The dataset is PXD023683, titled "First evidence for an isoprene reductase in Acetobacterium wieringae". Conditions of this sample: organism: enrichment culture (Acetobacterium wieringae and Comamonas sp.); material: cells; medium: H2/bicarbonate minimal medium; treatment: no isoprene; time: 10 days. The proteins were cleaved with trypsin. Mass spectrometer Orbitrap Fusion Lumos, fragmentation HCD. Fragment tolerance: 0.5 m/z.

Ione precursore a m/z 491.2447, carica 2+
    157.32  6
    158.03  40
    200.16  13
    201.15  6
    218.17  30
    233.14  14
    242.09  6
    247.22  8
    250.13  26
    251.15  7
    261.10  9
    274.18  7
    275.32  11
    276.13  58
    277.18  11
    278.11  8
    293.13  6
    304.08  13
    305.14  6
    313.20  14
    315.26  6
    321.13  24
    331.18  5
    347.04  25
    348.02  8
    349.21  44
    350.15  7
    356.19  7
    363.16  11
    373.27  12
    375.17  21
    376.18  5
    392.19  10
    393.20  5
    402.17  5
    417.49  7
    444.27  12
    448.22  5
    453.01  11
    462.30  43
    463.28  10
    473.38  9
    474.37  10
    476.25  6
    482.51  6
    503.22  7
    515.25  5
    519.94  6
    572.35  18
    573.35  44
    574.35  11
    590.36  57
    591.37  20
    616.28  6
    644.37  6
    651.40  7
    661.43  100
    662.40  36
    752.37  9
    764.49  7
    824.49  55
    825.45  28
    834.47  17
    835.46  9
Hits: {"[+43.0058]-NYAQIMAK": 0.65, "other": 0.35}
Peak assignments: 158.03 [b1], 200.16 [y2-H2O], 218.17 [y2], 293.13 [a2], 304.08 [b2-NH3], 321.13 [b2], 349.21 [y3], 350.15 [y3 13C], 375.17 [b3-NH3], 376.18 [b3-NH3 13C], 392.19 [b3], 462.30 [y4], 463.28 [y4 13C], 503.22 [b4-NH3], 572.35 [y5-H2O], 573.35 [y5-NH3], 574.35 [y5-NH3 13C], 590.36 [y5], 591.37 [y5 13C], 616.28 [b5-NH3], 644.37 [y6-NH3], 661.43 [y6], 662.40 [y6 13C], 764.49 [b6], 824.49 [y7], 825.45 [y7 13C]